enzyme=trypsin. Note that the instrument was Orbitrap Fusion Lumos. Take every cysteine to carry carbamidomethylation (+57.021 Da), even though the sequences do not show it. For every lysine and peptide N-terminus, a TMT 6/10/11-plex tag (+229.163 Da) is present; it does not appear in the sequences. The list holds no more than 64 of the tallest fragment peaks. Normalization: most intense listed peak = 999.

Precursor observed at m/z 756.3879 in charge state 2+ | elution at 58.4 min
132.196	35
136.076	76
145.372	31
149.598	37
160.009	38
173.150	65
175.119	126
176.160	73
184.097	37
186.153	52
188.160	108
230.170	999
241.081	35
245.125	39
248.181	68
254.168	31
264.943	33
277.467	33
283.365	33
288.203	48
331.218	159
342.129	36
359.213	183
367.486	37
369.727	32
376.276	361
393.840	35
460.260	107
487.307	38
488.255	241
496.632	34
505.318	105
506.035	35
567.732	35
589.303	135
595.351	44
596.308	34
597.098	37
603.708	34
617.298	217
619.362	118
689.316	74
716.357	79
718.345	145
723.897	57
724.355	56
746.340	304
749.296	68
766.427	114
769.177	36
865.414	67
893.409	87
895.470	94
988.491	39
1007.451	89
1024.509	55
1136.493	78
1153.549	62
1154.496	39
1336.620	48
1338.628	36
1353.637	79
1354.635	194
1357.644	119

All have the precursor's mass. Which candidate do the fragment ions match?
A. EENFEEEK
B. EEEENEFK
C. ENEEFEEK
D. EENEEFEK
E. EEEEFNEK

Result: E, EEEEFNEK.

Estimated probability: 99%
Matched peaks:
230.170 cleaved tag
331.218 a1
359.213 b1
376.276 y1
460.260 a2
487.307 y2-H2O
488.255 b2
505.318 y2
589.303 a3
617.298 b3
619.362 y3
718.345 a4
746.340 b4
766.427 y4
865.414 a5
893.409 b5
895.470 y5
1007.451 b6
1024.509 y6
1136.493 b7
1153.549 y7